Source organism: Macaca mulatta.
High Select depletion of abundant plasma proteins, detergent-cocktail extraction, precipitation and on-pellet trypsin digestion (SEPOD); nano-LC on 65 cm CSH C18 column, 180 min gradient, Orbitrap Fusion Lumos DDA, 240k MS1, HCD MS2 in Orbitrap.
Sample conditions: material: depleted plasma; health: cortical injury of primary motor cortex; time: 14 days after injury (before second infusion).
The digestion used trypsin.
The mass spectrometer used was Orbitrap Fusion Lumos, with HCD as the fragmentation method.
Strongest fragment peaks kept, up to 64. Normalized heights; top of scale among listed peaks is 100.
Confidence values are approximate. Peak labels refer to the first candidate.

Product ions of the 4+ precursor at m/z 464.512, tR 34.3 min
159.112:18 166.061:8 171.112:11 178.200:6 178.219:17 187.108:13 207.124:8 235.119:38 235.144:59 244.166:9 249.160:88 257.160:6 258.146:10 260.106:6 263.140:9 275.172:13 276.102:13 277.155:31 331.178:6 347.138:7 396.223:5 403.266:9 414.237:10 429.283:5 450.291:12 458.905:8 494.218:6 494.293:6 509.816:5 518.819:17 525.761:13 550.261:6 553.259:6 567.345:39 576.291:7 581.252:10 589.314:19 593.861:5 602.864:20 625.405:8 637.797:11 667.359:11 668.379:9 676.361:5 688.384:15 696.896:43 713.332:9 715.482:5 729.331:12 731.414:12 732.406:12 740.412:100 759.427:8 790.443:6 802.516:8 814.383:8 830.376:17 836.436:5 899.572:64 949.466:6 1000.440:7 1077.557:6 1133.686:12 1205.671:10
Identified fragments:
| m/z | ion |
|---|---|
| 275.172 | y2 |
| 403.266 | y3 |
| 715.482 | y6 |
| 802.516 | y7 |
| 899.572 | y8 |
| 450.291 | y8^2 |
| 518.819 | y9^2 |
| 1133.686 | y10 |
| 567.345 | y10^2 |
| 602.864 | y11^2 |
| 668.379 | y12^2 |
| 696.896 | y13^2 |
| 740.412 | y14^2 |
| 277.155 | b2 |
| 257.160 | y2-H2O |
| 258.146 | y2-NH3 |
| 509.816 | y9-H2O^2 |
| 593.861 | y11-H2O^2 |
| 688.384 | y13-NH3^2 |
| 731.414 | y14-H2O^2 |
| 249.160 | a2 |
| 159.112 | VS-CO internal |
| 187.108 | VS internal |
| 207.124 | PH-CO internal |
| 235.119 | PH internal |
| 235.144 | YV-CO internal |
| 260.106 | GMA internal |
| 263.140 | YV internal |
| 276.102 | SGM internal |
| 347.138 | SGMA internal |
| 625.405 | PSLAKK internal |
First choice: IYVSGMAPHPSLAKKQK - 0.99
Elemental formula: C84H139N23O22S
Monoisotopic mass: 1854.0186 Da
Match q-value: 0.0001
Precursor neutral mass: 1854.019 Da
Residues whose order the peaks leave open: I1-Y2, L12-K14, Q16-K17